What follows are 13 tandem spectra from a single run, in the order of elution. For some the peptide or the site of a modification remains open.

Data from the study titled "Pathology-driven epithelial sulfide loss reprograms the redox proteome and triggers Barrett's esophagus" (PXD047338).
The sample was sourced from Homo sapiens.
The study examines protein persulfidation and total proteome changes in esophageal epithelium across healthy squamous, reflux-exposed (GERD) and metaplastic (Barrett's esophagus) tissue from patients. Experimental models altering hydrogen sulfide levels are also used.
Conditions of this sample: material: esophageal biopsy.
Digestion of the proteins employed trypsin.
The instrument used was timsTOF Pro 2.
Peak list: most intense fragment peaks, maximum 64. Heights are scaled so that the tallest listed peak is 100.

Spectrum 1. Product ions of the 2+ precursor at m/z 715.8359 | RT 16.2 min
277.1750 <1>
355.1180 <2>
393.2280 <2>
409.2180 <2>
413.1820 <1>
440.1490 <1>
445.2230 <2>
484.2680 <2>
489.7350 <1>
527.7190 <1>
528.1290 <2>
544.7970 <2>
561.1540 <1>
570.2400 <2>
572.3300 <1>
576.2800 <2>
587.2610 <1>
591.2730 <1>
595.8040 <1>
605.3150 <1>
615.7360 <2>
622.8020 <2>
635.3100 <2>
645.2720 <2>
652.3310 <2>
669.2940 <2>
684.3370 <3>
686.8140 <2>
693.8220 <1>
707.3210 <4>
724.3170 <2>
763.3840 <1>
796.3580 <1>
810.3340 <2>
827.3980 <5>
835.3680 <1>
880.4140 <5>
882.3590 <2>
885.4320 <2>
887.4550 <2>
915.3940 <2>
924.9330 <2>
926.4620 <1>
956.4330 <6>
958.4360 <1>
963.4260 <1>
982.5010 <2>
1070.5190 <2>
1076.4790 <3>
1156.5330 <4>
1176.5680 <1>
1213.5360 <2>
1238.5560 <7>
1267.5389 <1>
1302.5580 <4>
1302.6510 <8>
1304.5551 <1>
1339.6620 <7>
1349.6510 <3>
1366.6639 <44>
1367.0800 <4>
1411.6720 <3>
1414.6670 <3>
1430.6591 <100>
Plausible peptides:
- KM[Oxidation]AQELYM[Oxidation]EQK | strong, 90%
PTMs: oxidation on M2 and oxidation on M8
Mass error: -0.6 ppm
Explained intensity: 44%
Bonds covered: 4 of 10
Peaks accounted for: 827.3980 (y6) | 956.4330 (y7) | 1302.5580 (y10) | 880.4140 (b7) | 587.2610 (b5-17) | 570.2400 (b9-17^2+) | 1267.5389 (b10-17) | 707.3210 (parent-17^2+) | 1430.6591 (parent)

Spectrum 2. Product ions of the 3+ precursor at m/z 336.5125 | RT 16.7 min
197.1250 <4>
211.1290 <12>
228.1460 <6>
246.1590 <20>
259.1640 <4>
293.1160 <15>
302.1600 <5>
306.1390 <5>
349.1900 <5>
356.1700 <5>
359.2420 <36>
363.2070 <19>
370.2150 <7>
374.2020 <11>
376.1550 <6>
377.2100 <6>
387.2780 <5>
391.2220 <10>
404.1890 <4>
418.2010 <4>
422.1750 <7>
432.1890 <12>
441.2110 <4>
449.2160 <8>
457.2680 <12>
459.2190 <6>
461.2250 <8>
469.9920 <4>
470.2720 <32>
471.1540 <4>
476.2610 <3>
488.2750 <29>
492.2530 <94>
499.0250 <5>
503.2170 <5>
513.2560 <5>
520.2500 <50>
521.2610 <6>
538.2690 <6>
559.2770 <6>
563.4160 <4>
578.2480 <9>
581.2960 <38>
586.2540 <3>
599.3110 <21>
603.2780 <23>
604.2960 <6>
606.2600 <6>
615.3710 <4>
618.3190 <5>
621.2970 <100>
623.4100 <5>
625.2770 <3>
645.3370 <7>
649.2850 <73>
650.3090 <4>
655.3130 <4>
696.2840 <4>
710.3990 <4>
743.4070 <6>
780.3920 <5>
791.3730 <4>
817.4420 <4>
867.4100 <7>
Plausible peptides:
- ARYEEIAR | strong, 95%
PTMs: none
Mass error: -3.9 ppm
Explained intensity: 48%
Bonds covered: 4 of 7
Peaks accounted for: 246.1590 (y2) | 359.2420 (y3) | 488.2750 (y4) | 780.3920 (y6) | 228.1460 (b2) | 520.2500 (b4) | 649.2850 (b5) | 470.2720 (y4-18) | 599.3110 (y5-18) | 503.2170 (b4-17) | 363.2070 (a3) | 621.2970 (a5) | 449.2160 (internal RYE)

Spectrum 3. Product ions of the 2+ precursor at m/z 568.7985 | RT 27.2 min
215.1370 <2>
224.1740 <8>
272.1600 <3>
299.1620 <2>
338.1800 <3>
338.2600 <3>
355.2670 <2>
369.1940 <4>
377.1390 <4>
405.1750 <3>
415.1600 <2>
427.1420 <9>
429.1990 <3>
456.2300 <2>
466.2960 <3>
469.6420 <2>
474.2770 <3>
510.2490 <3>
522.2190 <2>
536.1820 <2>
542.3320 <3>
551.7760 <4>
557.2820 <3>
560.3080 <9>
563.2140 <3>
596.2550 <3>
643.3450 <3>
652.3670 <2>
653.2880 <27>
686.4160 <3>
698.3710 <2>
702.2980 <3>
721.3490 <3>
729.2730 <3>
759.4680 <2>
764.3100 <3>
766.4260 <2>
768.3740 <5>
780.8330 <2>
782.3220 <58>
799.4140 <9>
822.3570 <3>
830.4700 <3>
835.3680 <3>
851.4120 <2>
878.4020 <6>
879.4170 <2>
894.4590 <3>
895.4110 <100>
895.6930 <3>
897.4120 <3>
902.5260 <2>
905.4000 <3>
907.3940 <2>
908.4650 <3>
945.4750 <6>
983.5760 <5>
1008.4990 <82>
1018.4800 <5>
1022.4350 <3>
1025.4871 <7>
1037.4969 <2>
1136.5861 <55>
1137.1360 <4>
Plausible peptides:
- KLLEGEEYR | very strong, 99%
PTMs: none
Mass error: -4.3 ppm
Explained intensity: 67%
Bonds covered: 6 of 8
Peaks accounted for: 338.1800 (y2) | 596.2550 (y4) | 653.2880 (y5) | 782.3220 (y6) | 895.4110 (y7) | 1008.4990 (y8) | 355.2670 (b3) | 799.4140 (b7) | 764.3100 (y6-18) | 224.1740 (b2-18) | 466.2960 (b4-18) | 652.3670 (b6-18) | 1136.5861 (parent)

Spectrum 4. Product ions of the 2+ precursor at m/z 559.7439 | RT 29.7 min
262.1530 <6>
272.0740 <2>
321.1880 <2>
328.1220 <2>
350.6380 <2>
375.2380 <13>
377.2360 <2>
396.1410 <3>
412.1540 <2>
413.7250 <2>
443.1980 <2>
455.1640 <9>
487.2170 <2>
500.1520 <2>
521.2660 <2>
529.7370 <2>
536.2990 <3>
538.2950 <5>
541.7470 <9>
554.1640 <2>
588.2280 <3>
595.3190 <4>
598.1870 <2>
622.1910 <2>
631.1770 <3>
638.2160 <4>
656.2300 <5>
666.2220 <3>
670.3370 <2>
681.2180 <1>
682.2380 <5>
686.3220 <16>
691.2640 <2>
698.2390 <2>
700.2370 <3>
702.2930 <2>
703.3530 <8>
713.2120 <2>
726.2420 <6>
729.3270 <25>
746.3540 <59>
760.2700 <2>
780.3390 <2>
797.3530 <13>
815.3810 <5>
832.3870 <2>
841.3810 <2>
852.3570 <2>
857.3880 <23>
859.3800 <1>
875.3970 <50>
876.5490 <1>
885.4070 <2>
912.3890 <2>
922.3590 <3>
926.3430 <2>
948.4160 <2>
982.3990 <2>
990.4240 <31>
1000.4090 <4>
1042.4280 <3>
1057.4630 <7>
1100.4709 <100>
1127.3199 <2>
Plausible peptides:
- QDDGQDRER | moderate, 80%
Peaks accounted for: 703.3530 (y5) | 875.3970 (y7) | 990.4240 (y8) | 686.3220 (y5-17) | 857.3880 (y7-18) | 926.3430 (b8-18)

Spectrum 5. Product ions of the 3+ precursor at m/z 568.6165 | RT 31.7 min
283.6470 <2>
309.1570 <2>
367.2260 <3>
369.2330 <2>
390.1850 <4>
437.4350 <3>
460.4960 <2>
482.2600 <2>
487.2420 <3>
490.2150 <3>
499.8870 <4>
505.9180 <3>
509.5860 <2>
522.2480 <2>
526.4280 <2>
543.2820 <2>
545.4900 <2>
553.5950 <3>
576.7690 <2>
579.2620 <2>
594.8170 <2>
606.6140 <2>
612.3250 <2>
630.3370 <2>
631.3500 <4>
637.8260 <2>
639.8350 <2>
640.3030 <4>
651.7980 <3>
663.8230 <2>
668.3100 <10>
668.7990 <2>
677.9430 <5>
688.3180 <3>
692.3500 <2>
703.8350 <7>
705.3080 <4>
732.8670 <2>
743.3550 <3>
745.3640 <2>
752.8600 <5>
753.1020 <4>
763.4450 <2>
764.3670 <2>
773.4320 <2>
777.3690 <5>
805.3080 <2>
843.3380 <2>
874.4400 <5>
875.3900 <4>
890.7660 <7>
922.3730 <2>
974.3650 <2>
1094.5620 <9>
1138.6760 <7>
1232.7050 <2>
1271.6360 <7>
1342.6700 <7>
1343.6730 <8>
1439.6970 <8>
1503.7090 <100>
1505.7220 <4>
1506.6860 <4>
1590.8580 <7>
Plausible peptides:
- LSPAGEM[Oxidation]KPM[Oxidation]PLSEGK | strong, 90%
PTMs: oxidation on M7 and oxidation on M10
Mass error: +0.4 ppm
Explained intensity: 41%
Bonds covered: 6 of 15
Peaks accounted for: 630.3370 (y6) | 777.3690 (y7) | 874.4400 (y8) | 668.3100 (y12^2+) | 703.8350 (y13^2+) | 1503.7090 (y14) | 612.3250 (y6-18) | 743.3550 (y14-18^2+)

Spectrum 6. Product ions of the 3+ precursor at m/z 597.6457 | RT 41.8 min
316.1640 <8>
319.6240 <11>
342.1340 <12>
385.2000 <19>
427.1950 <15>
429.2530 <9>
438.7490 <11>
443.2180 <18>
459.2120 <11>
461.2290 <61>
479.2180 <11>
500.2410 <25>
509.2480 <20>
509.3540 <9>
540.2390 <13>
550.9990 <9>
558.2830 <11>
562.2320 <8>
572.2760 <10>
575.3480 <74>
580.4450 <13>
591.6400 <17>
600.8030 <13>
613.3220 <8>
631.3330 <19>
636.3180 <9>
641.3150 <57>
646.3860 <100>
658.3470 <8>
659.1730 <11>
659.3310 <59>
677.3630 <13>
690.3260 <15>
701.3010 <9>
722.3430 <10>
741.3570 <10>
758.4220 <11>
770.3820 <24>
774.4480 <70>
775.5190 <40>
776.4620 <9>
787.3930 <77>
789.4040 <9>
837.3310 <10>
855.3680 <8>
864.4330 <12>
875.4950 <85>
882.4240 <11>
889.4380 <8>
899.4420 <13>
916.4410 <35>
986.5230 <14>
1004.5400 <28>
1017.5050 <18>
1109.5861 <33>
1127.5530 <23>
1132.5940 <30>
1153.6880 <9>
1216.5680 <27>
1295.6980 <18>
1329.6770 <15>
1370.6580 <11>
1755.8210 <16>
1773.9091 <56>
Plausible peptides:
- KSTGSPTQETQAPFIAK | very strong, 99%
PTMs: none
Mass error: -3.2 ppm
Explained intensity: 63%
Bonds covered: 8 of 16
Peaks accounted for: 575.3480 (y5) | 646.3860 (y6) | 774.4480 (y7) | 875.4950 (y8) | 1004.5400 (y9) | 1132.5940 (y10) | 461.2290 (b5) | 558.2830 (b6) | 659.3310 (b7) | 787.3930 (b8) | 916.4410 (b9) | 1017.5050 (b10) | 509.2480 (b10^2+) | 1216.5680 (b12) | 429.2530 (y8-18^2+) | 986.5230 (y9-18) | 443.2180 (b5-18) | 641.3150 (b7-18) | 770.3820 (b8-17) | 385.2000 (b8-18^2+) | 500.2410 (b10-18^2+) | 1127.5530 (b11-18) | 722.3430 (b14-17^2+) | 591.6400 (parent-18^3+) | 316.1640 (internal APF)

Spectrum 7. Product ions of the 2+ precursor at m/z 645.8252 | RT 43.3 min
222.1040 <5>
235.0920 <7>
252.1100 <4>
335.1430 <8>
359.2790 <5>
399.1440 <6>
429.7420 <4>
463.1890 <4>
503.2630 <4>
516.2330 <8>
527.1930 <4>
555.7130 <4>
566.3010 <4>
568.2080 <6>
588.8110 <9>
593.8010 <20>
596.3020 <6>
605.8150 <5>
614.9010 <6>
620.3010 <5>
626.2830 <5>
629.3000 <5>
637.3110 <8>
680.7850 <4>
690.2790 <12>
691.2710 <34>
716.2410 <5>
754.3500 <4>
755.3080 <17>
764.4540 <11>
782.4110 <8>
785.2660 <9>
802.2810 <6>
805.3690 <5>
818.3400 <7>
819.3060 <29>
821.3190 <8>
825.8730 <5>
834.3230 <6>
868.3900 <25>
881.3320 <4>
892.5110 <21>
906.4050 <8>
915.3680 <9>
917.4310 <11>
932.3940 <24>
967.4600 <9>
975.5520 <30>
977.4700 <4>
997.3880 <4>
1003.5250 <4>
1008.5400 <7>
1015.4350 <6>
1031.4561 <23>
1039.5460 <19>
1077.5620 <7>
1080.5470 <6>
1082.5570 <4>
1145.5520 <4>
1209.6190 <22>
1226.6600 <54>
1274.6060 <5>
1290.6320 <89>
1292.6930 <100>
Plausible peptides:
- NHM[Oxidation]QYEIVIK | very strong, 99%
PTMs: oxidation on M3
Mass error: -6.2 ppm
Explained intensity: 34%
Bonds covered: 7 of 9
Peaks accounted for: 764.4540 (y6) | 892.5110 (y7) | 1039.5460 (y8) | 588.8110 (y9^2+) | 252.1100 (b2) | 399.1440 (b3) | 819.3060 (b6) | 932.3940 (b7) | 1031.4561 (b8) | 516.2330 (b8^2+) | 975.5520 (y8-64) | 335.1430 (b3-64) | 755.3080 (b6-64) | 802.2810 (b6-17) | 868.3900 (b7-64) | 915.3680 (b7-17) | 967.4600 (b8-64) | 1080.5470 (b9-64) | 637.3110 (parent-17^2+) | 568.2080 (internal M[Oxidation]QYE)

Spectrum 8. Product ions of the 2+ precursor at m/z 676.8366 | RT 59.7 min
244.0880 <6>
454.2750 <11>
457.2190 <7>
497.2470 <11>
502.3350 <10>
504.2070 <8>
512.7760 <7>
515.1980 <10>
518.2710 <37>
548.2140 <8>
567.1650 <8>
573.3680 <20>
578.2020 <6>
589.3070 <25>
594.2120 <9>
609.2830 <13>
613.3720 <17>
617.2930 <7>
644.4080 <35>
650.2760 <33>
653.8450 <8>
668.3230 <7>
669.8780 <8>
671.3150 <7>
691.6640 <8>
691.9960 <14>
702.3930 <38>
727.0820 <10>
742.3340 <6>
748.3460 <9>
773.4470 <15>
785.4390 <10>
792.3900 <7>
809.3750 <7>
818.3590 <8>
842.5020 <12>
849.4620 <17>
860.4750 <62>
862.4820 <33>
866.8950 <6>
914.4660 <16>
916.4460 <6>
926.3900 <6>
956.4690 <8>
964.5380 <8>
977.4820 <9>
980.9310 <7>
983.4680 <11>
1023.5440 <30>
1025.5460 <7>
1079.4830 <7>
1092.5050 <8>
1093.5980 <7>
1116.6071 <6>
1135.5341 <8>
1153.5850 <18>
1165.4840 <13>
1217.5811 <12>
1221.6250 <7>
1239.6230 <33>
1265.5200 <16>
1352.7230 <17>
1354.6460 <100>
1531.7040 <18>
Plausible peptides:
- FLNEM[Oxidation]IAPVM[Oxidation]R | strong, 90%
PTMs: oxidation on M5 and oxidation on M10
Mass error: -3.1 ppm
Explained intensity: 15%
Bonds covered: 4 of 10
Peaks accounted for: 518.2710 (y4) | 589.3070 (y5) | 702.3930 (y6) | 1092.5050 (y9) | 454.2750 (y4-64) | 785.4390 (y7-64) | 818.3590 (b7-17) | 668.3230 (parent-17^2+)

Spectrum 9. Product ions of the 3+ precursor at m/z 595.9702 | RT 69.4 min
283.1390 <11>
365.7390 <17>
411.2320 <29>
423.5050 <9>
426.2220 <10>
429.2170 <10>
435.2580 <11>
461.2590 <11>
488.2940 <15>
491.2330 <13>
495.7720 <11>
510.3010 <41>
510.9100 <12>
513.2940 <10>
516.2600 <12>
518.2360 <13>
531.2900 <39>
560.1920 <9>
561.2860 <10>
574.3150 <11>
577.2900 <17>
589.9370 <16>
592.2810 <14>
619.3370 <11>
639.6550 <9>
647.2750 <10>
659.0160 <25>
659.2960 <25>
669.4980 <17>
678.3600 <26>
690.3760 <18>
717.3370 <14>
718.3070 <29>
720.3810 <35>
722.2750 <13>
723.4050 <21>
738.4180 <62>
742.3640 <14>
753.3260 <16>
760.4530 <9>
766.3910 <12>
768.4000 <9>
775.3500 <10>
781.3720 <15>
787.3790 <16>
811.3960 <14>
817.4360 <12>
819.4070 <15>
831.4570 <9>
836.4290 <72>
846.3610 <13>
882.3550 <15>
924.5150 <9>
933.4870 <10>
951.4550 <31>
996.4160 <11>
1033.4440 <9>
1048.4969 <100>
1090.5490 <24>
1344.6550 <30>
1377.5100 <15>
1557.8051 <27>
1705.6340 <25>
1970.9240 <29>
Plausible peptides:
- EVVKGPGAPDASFPTWK | strong, 90%
PTMs: none
Mass error: -11.7 ppm
Explained intensity: 34%
Bonds covered: 6 of 16
Peaks accounted for: 531.2900 (y4) | 678.3600 (y5) | 836.4290 (y7) | 951.4550 (y8) | 1048.4969 (y9) | 1557.8051 (y15) | 738.4180 (b8) | 819.4070 (y7-17) | 1090.5490 (b12-18) | 811.3960 (b16-18^2+) | 283.1390 (internal GPGA)

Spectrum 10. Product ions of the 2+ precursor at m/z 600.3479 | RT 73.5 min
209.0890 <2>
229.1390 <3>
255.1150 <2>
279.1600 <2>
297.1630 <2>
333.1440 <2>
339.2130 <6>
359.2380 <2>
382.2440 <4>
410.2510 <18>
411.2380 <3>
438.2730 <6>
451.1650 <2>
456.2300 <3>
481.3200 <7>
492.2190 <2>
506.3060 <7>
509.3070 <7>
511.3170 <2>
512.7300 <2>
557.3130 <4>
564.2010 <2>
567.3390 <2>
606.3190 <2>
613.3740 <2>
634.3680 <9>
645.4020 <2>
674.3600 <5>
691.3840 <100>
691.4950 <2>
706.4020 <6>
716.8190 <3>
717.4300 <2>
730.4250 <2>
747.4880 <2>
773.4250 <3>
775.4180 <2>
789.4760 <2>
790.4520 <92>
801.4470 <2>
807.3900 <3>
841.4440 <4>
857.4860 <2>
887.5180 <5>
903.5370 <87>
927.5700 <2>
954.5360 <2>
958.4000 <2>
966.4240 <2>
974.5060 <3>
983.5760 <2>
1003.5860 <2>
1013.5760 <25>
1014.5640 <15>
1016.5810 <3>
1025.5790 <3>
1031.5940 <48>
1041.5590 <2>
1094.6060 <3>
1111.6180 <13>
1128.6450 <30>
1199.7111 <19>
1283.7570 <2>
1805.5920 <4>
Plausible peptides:
- APQLVGQFIAR | very strong, 99%
PTMs: none
Mass error: -0.8 ppm
Explained intensity: 70%
Bonds covered: 10 of 10
Peaks accounted for: 359.2380 (y3) | 506.3060 (y4) | 634.3680 (y5) | 691.3840 (y6) | 790.4520 (y7) | 903.5370 (y8) | 1031.5940 (y9) | 1128.6450 (y10) | 509.3070 (b5) | 954.5360 (b9) | 1025.5790 (b10) | 674.3600 (y6-17) | 773.4250 (y7-17) | 1014.5640 (y9-17) | 1111.6180 (y10-17)

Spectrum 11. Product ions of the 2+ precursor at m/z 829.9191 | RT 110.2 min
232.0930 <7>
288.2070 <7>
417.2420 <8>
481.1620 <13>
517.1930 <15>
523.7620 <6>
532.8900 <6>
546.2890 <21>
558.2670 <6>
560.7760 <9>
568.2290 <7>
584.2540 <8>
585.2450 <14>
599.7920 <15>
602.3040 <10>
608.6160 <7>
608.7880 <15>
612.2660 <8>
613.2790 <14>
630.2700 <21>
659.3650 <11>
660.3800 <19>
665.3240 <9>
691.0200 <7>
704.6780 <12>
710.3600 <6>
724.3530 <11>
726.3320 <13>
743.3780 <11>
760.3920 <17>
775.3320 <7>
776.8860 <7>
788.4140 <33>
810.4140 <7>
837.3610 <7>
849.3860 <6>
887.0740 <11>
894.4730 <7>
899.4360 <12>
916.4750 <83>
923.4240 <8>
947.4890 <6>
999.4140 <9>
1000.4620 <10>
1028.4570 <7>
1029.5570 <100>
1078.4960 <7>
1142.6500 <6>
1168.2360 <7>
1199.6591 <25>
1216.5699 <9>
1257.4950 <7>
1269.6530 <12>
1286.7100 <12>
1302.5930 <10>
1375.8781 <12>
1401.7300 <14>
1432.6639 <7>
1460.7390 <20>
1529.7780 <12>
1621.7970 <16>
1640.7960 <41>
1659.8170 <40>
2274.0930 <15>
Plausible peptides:
- EENSGLLQELEELR | very strong, 99%
PTMs: none
Mass error: +4.7 ppm
Explained intensity: 44%
Bonds covered: 11 of 13
Peaks accounted for: 288.2070 (y2) | 417.2420 (y3) | 546.2890 (y4) | 659.3650 (y5) | 788.4140 (y6) | 916.4750 (y7) | 1029.5570 (y8) | 1142.6500 (y9) | 1199.6591 (y10) | 1286.7100 (y11) | 1529.7780 (y13) | 517.1930 (b5) | 630.2700 (b6) | 1000.4620 (b9) | 899.4360 (y7-17) | 1269.6530 (y11-17) | 612.2660 (b6-18) | 726.3320 (b7-17)

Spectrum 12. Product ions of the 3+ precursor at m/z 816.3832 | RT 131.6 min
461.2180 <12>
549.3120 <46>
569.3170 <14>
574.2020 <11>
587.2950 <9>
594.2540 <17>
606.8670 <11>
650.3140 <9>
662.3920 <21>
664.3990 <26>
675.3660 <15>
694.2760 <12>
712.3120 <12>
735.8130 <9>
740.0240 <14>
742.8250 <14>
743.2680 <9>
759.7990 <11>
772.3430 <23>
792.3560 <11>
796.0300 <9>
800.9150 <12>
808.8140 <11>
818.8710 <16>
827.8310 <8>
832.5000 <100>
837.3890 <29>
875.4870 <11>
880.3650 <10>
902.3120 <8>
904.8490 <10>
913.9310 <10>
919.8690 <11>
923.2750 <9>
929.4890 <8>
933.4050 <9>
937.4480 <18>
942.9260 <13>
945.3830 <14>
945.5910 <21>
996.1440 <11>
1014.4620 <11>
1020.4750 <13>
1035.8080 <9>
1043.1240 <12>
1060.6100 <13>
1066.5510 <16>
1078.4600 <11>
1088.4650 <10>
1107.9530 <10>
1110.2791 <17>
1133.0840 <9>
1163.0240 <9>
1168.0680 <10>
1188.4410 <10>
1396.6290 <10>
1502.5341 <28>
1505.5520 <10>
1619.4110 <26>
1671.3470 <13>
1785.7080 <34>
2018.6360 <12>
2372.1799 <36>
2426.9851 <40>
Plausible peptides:
- GEEEEFDHDVAEDLGLLQFVR | strong, 90%
PTMs: none
Mass error: -0.4 ppm
Explained intensity: 26%
Bonds covered: 6 of 20
Peaks accounted for: 549.3120 (y4) | 662.3920 (y5) | 832.5000 (y7) | 945.5910 (y8) | 1060.6100 (y9) | 574.2020 (b5) | 694.2760 (b12^2+) | 1502.5341 (b13) | 827.8310 (b15-18^2+) | 1078.4600 (b19-18^2+)

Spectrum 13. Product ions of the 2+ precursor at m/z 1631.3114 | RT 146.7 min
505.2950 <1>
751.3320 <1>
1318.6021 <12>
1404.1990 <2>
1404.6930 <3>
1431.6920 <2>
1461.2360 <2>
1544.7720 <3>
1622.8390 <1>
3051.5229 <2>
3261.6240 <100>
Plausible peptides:
- VLELPYQGEELSM[Oxidation]VILLPDDIEDESTGLK | weak, 60%
Peaks accounted for: 505.2950 (y5) | 1318.6021 (y12) | 1431.6920 (y13) | 1544.7720 (y14) | 1404.1990 (y25^2+) | 3051.5229 (b28-64) | 1622.8390 (parent-17^2+) | 3261.6240 (parent) | 1404.6930 (y25^2+ M+1)